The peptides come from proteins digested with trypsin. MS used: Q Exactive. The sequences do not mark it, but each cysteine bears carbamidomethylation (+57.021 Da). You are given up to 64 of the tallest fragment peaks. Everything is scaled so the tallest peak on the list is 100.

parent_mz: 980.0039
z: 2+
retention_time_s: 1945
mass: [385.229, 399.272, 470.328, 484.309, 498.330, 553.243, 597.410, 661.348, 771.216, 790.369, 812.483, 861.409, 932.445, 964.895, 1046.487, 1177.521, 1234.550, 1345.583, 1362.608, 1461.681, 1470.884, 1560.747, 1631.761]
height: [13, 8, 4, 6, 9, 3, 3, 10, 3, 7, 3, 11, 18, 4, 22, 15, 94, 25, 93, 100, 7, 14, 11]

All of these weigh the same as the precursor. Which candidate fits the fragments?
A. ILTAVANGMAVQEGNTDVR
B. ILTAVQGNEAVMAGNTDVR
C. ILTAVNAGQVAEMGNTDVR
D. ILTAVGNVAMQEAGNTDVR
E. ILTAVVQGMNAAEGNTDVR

ILTAVVQGMNAAEGNTDVR (E). Compare the matched b and y ions: 5 for A, 4 for B, 4 for C, 5 for D and 10 for E.

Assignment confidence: secure
Peak annotations:
m/z 498.330: b(5)
m/z 790.369: y(7)
m/z 861.409: y(8)
m/z 932.445: y(9)
m/z 1046.487: y(10)
m/z 1177.521: y(11)
m/z 1234.550: y(12)
m/z 1345.583: y(13)-NH3
m/z 1362.608: y(13)
m/z 1461.681: y(14)
m/z 1560.747: y(15)